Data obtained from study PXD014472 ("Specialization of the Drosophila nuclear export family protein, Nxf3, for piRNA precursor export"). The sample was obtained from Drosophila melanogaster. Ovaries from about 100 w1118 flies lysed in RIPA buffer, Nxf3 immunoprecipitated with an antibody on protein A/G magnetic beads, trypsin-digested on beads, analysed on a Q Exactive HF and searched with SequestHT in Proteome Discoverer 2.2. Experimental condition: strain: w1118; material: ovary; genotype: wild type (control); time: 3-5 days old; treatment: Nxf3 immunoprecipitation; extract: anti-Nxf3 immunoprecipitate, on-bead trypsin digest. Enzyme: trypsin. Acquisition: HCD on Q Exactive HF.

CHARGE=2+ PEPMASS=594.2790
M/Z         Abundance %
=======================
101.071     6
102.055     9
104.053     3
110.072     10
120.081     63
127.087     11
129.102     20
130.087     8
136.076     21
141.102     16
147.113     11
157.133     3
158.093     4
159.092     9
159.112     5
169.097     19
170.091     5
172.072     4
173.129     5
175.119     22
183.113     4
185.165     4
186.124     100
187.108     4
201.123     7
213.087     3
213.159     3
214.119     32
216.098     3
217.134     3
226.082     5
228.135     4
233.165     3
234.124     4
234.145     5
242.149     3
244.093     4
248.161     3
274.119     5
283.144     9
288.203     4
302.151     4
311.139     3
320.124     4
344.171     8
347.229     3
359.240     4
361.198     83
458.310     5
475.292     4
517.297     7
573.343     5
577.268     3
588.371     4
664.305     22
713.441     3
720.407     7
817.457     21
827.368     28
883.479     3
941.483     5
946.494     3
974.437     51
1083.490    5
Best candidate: NVFYSTDWR - 0.99
Monoisotopic mass: 1186.5407 Da
Bonds covered: 5 of 8
Protein's organism: Drosophila melanogaster
Precursor neutral mass: 1186.543 Da
Residues whose order the peaks leave open: N1-V2, F3-Y4, T6-D7
Ions assigned: a2 at 186.124 | y2 at 361.198 | F immonium at 120.081 | y7 at 974.437 | b2 at 214.119 | y5 at 664.305 | y1 at 175.119 | Y immonium at 136.076 | internal-FY-CO at 283.144 | W immonium at 159.092 | y2-NH3 at 344.171 | y1-NH3 at 158.093 | y4 at 577.268 | internal-FY at 311.139